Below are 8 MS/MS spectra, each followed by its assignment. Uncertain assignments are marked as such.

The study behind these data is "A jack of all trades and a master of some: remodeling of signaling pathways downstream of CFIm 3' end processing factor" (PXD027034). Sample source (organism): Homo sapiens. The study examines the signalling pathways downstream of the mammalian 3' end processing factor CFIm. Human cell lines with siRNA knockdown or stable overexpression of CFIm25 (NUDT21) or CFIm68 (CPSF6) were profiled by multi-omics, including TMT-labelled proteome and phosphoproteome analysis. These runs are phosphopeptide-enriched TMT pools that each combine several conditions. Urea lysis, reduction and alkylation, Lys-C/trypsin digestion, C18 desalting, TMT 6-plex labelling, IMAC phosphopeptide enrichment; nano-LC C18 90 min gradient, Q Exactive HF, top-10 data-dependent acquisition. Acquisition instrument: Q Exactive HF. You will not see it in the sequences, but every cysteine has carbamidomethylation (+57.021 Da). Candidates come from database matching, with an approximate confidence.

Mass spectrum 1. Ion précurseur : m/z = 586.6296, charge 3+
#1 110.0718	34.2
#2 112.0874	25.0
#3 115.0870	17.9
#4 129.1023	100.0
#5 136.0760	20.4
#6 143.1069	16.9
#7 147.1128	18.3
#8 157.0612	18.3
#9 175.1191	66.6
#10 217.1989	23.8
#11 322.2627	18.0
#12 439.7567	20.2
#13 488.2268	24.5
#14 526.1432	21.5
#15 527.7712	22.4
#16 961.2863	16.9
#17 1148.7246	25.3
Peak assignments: none
Peptide: not identified

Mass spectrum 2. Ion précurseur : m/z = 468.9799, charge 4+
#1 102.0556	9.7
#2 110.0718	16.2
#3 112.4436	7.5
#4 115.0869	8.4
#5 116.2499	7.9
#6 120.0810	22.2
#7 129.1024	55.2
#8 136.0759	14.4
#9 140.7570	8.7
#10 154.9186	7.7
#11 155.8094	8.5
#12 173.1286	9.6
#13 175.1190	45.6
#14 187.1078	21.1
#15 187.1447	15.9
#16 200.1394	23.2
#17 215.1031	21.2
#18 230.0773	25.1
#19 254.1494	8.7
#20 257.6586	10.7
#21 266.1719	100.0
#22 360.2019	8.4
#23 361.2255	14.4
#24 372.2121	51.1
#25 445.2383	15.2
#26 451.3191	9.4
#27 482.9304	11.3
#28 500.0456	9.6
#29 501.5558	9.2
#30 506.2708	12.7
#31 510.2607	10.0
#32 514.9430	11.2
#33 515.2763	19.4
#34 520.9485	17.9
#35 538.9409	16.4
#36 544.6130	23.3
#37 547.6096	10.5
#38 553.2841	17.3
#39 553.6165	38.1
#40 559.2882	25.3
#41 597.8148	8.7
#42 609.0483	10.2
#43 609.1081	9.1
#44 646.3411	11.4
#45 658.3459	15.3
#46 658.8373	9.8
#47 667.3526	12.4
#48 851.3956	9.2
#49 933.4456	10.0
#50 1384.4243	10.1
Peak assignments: none
Peptide: no confident match

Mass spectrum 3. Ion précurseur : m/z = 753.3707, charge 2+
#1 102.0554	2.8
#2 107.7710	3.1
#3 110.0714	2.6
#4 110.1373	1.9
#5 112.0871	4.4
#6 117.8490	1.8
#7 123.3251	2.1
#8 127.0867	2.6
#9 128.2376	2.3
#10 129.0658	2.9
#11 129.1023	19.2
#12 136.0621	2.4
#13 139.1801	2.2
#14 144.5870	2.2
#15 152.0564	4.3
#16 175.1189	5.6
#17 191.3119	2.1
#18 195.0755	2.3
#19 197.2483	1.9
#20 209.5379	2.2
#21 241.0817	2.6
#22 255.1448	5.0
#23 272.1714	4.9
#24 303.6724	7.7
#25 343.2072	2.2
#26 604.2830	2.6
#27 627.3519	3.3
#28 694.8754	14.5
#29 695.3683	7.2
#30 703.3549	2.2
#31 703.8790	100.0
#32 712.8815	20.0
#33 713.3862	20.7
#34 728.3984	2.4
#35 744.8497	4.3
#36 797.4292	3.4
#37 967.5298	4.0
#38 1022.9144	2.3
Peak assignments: none
Peptide: no peptide assigned

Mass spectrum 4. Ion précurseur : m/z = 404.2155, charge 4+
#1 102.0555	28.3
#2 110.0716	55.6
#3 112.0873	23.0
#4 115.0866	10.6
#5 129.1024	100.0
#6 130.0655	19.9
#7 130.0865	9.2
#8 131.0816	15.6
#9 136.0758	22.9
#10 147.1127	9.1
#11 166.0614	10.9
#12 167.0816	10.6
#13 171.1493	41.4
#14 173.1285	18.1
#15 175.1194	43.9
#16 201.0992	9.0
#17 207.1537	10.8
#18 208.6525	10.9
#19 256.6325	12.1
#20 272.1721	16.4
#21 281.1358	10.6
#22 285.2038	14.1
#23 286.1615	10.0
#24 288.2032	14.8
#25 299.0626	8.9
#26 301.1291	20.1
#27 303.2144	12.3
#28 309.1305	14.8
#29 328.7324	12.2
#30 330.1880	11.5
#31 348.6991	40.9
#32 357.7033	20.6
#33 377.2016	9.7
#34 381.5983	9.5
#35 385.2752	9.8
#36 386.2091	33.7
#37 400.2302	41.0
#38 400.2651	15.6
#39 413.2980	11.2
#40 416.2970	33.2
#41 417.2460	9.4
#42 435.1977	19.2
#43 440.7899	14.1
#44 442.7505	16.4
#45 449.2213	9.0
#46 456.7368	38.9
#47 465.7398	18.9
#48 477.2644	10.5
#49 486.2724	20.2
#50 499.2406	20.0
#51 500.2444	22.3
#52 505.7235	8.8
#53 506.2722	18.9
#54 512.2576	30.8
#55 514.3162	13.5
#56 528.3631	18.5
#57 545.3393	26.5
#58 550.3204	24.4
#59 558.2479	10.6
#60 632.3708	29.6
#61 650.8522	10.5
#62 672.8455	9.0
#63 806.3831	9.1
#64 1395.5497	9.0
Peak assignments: none
Peptide: unassigned

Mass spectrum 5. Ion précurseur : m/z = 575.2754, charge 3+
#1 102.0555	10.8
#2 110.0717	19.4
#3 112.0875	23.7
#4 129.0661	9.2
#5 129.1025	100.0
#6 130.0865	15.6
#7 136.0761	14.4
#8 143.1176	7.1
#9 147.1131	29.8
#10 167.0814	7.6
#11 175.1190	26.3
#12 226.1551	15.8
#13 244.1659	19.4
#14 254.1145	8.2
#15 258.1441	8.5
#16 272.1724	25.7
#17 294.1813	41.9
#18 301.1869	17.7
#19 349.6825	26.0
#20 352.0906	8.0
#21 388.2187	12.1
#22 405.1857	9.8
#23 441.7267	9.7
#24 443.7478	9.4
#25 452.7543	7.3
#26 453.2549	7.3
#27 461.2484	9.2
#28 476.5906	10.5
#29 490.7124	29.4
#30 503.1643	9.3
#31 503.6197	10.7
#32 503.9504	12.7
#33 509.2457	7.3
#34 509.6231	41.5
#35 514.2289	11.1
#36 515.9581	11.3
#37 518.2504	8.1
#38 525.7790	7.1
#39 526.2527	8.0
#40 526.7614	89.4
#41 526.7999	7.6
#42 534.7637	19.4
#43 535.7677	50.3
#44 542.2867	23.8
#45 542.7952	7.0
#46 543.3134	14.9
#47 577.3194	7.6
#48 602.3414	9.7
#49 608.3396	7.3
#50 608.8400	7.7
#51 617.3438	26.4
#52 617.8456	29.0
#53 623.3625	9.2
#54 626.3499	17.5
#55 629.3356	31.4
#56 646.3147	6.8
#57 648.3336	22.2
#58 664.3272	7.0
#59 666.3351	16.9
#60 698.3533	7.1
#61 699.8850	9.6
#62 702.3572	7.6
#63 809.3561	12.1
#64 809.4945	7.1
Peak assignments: none
Peptide: no confident match

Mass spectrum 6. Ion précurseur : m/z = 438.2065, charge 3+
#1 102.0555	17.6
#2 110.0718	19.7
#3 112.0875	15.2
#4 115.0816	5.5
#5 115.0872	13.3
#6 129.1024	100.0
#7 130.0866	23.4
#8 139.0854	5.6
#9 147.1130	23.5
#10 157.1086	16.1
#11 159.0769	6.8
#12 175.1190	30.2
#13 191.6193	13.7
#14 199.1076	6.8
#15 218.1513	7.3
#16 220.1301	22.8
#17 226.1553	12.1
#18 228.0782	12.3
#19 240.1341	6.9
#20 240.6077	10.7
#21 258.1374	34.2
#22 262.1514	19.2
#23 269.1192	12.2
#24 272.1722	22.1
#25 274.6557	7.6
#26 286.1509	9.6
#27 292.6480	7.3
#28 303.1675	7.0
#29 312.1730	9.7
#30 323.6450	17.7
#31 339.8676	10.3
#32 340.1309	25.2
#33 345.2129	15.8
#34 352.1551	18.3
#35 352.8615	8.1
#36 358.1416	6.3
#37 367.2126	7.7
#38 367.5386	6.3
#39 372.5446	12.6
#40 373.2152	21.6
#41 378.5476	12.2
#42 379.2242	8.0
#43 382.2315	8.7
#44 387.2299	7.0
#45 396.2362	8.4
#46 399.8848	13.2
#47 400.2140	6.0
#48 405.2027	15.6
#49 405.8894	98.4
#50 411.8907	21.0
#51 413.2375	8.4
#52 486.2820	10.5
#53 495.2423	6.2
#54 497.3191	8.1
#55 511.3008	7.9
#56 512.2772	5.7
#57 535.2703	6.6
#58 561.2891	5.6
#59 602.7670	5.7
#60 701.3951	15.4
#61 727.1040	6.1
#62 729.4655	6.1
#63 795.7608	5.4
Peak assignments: none
Peptide: unknown

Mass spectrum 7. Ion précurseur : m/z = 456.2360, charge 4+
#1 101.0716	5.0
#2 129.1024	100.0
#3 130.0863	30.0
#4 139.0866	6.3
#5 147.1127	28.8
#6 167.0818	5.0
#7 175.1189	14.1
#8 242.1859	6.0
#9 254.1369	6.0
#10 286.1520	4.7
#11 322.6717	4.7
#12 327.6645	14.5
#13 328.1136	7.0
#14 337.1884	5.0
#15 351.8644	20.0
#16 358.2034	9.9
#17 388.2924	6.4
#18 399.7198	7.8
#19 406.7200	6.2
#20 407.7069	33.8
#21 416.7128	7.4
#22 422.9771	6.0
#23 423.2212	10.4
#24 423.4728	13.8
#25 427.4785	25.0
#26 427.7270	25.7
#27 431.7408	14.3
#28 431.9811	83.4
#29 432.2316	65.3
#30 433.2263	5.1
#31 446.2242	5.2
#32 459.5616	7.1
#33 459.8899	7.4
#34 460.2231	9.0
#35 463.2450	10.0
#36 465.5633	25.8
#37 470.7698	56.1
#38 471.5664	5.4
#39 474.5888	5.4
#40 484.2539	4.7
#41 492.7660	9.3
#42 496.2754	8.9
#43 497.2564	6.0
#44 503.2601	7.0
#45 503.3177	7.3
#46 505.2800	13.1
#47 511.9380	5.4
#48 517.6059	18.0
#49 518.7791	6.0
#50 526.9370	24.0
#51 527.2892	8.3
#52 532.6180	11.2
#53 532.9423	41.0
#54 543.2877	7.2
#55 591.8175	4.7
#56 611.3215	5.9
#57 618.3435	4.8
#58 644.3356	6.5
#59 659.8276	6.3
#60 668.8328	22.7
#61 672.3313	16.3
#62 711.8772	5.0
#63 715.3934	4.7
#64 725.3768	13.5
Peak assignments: none
Peptide: unknown

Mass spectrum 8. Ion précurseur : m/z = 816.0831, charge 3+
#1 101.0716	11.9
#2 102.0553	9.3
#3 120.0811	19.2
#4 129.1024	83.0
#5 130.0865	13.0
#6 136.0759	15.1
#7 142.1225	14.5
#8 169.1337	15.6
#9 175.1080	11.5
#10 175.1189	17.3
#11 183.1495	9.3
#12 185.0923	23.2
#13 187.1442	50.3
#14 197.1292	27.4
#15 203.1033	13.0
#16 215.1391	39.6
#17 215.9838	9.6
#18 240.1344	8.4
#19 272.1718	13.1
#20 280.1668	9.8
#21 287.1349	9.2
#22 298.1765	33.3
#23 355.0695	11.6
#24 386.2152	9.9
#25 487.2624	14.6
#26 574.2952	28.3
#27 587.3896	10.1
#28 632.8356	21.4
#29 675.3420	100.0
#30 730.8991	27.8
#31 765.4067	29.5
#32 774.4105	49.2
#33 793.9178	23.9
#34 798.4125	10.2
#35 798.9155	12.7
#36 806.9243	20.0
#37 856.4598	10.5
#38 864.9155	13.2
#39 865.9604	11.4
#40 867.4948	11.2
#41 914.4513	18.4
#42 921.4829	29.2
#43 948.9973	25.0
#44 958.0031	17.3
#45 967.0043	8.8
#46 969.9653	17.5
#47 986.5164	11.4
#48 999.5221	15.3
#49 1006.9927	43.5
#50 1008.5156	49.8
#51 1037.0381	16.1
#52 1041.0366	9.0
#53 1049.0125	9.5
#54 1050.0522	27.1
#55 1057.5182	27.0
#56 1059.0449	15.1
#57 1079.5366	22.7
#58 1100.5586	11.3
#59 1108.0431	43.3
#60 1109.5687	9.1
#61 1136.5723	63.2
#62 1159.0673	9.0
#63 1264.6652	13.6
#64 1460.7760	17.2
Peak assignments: none
Peptide: none found